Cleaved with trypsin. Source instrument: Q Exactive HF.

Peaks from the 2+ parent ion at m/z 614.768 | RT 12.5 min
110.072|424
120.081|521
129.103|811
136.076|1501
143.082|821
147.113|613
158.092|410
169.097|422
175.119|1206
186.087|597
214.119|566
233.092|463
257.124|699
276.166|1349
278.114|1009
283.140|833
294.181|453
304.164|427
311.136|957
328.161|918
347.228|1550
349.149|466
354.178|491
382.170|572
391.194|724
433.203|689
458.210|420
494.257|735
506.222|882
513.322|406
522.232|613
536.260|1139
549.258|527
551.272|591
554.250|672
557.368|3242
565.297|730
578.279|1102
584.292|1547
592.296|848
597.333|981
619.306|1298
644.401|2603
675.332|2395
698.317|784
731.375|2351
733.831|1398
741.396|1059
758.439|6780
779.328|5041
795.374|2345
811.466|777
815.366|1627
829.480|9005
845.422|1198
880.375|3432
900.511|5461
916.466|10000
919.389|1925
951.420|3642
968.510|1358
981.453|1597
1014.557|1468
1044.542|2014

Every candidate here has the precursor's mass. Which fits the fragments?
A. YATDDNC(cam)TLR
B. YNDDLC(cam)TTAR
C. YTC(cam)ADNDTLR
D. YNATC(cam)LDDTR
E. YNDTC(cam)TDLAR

Answer: D, YNATC(cam)LDDTR. Ion types: b and y; matched: 1 for A, 3 for B, 1 for C, 10 for D and 3 for E.

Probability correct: 99%
Annotated peaks: y(1) 175.12; y(2) 276.17; y(3) 391.19; y(4) 506.22; y(5) 619.31; y(6) 779.33; y(7) 880.38; y(8) 951.42; b(2) 278.11; b(3) 349.15; y(1)-NH3 158.09; immonium Y 136.08